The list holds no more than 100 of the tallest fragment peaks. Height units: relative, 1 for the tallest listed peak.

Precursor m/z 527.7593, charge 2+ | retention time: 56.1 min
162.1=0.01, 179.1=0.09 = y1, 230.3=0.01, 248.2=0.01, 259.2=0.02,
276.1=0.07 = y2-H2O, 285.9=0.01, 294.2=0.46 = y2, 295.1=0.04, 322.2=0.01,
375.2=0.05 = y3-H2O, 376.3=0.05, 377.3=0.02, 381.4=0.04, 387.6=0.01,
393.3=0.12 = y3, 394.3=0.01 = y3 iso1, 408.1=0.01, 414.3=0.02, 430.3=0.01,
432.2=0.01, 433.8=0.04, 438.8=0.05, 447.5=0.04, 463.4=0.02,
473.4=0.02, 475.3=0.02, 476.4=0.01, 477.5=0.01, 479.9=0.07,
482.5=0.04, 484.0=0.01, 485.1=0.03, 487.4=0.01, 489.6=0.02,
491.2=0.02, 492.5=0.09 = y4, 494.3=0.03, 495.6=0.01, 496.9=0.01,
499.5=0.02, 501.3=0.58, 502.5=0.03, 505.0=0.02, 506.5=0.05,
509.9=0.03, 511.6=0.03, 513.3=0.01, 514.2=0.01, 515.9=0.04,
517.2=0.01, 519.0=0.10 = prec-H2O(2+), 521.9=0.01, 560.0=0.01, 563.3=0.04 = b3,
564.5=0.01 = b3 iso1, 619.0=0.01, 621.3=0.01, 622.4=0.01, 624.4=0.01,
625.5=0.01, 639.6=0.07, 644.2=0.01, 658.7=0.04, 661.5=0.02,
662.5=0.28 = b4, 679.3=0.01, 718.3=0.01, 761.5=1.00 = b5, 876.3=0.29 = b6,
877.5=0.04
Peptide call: [TMT6plex]-FGEVVDC[Carbamidomethyl]
How sure: 99%
PTMs: a TMT 6/10/11-plex tag on the N-terminus and carbamidomethylation on C7
Elemental formula: C43[13C]4H72N9[15N]O15S
Theoretical neutral mass: 1053.5004 Da
Precursor mass error: +3.5 ppm
Share of listed intensity explained: 58%
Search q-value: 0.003
Residues whose order the peaks leave open: F1-E3

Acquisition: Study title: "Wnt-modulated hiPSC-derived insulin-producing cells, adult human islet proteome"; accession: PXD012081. organism=Homo sapiens. Conditions of this sample: run type: fraction series; material: hiPSC-derived pancreatic endocrine cells and adult pancreatic islets (mixed in TMT pool); extract: basic pH reversed-phase peptide fraction. For digestion, trypsin was used. The spectra come from Orbitrap Fusion, and fragmentation was by CID. Fragment m/z values are accurate only to about 0.5.